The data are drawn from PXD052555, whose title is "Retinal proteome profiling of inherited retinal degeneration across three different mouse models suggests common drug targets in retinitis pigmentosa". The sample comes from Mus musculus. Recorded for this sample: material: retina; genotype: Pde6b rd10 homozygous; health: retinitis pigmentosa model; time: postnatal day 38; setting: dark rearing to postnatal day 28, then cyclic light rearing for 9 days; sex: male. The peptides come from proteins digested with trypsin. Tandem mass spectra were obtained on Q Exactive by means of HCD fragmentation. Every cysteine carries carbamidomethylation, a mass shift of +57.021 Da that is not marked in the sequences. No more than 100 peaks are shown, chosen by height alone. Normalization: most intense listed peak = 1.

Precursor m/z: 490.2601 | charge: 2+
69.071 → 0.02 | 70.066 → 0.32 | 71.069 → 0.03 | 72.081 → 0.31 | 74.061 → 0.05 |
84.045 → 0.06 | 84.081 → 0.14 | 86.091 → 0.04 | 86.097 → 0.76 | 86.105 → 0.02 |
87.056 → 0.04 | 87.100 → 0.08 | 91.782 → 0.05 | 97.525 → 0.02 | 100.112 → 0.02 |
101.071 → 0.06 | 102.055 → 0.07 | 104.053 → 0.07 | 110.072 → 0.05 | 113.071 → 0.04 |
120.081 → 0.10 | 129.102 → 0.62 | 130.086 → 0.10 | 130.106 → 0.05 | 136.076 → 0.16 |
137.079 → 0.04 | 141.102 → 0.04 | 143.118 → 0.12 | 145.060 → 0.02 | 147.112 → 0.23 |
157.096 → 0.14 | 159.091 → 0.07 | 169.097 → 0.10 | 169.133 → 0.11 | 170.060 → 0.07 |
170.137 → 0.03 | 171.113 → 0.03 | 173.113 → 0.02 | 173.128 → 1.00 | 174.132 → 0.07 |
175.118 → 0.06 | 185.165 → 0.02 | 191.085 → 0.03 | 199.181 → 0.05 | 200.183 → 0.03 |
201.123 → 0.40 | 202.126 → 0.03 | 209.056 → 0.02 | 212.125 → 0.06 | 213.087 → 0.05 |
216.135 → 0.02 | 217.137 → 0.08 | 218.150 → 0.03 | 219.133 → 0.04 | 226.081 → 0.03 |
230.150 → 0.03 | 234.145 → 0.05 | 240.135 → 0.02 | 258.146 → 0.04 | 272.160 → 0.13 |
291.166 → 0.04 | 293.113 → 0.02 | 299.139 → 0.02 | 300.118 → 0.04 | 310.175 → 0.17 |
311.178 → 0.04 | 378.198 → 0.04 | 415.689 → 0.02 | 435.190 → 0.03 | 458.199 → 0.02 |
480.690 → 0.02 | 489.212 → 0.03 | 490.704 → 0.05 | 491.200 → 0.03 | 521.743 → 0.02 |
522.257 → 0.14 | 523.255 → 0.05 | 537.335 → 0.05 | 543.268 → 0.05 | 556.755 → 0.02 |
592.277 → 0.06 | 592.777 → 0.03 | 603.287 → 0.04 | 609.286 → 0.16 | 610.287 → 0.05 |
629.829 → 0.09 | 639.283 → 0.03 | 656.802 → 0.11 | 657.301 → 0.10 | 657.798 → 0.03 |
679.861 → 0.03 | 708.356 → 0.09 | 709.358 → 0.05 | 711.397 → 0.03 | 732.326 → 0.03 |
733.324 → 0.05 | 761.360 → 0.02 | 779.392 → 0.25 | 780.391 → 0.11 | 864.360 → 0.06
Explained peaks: -
Call: unassigned
Measured neutral mass: 978.506 Da